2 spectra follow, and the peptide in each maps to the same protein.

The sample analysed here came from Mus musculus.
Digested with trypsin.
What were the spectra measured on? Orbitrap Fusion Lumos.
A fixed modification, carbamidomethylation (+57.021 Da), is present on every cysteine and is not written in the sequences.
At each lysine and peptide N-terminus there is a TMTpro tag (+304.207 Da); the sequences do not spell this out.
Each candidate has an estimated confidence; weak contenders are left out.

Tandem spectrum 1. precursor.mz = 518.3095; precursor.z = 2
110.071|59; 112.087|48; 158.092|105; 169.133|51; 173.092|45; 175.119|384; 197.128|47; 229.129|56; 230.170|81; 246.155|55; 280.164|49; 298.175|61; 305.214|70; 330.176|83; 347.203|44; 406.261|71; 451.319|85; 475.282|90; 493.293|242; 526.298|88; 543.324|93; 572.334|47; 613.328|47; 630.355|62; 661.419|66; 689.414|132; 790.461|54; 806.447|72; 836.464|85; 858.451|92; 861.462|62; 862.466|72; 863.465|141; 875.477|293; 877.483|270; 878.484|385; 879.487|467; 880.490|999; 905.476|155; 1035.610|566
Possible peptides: {"TSPVTAR": 0.99}
Labelled peaks:
1035.610 parent
175.119 y1
493.293 b2
689.414 b4
158.092 y1-17
543.324 y5
475.282 b2-18
526.298 y5-17
330.176 y3-17
406.261 b1
305.214 intact tag
661.419 a4
630.355 y6
298.175 internal PVT
229.129 y2-17
246.155 y2
790.461 b5
280.164 internal PVT-18
112.087 immonium R-17
572.334 b3-18
613.328 y6-17
347.203 y3

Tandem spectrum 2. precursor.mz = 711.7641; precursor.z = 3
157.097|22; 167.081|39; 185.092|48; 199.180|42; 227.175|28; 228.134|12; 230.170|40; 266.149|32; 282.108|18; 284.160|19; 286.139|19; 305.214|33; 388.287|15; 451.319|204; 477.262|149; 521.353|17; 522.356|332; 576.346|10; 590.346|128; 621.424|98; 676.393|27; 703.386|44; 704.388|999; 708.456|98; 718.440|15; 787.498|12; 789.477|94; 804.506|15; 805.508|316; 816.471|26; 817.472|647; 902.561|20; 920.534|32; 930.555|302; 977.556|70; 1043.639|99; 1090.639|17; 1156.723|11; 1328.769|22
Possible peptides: {"GDINILLIGDPSVAK": 0.99}
Labelled peaks:
704.388 b4
817.472 b5
522.356 y2
805.508 y5
930.555 b6
451.319 y1
477.262 b2
590.346 b3
1043.639 b7
621.424 y3
708.456 y4
789.477 a5
977.556 y7
185.092 internal PS
199.180 internal IL-28
167.081 internal PS-18
305.214 intact tag
266.149 internal PSV-18
920.534 y6
227.175 internal IL
676.393 a4
157.097 internal PS-28
1328.769 b10
902.561 a6
284.160 internal PSV
286.139 internal IGD
1090.639 y8
228.134 internal IN
787.498 y5-18
1156.723 b8

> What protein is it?
DNA replication licensing factor MCM3 (Mcm3, P25206).

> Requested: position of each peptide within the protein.
GDINILLIGDPSVAK (337-351), TSPVTAR (610-616).

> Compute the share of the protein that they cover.
The protein has 812 residues and they cover 22 of them (3%).